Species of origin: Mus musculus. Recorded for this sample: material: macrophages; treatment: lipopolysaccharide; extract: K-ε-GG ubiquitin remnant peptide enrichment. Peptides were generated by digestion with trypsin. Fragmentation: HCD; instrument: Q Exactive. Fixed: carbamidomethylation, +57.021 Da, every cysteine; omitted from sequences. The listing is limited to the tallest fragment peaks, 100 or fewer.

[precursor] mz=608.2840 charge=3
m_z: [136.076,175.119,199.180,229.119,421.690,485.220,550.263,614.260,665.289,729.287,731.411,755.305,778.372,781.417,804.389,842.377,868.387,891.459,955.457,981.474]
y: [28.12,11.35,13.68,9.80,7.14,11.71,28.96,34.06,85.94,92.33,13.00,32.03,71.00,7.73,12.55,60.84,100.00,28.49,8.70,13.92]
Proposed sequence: M(+15.99)K(+114.04)DSYLILDEYM(+15.99)R - high, 99%
Chemical formula: C78H123N19O27S2 | Calculated mass: 1821.8277 Da | Backbone bonds with an ion: 7 of 12 | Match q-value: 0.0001 | Source protein: S-adenosylmethionine-dependent nucleotide dehydratase RSAD2 (Rsad2, Q8CBB9) | Protein's organism: Mus musculus | Measured neutral mass: 1821.830 Da | Order taken from the database: M1-Y5, Y11-M12
Explained peaks:
m/z 136.076: imm(Y)
m/z 175.119: y1+
m/z 229.119: internal LD
m/z 421.690: y6++
m/z 485.220: y3+
m/z 550.263: y4-CH4SO+
m/z 614.260: y4+
m/z 665.289: y5-CH4SO+
m/z 729.287: y5+
m/z 755.305: b5+
m/z 778.372: y6-CH4SO+
m/z 804.389: b6-CH4SO+
m/z 842.377: y6+
m/z 868.387: b6+
m/z 891.459: y7-CH4SO+
m/z 955.457: y7+
m/z 981.474: b7+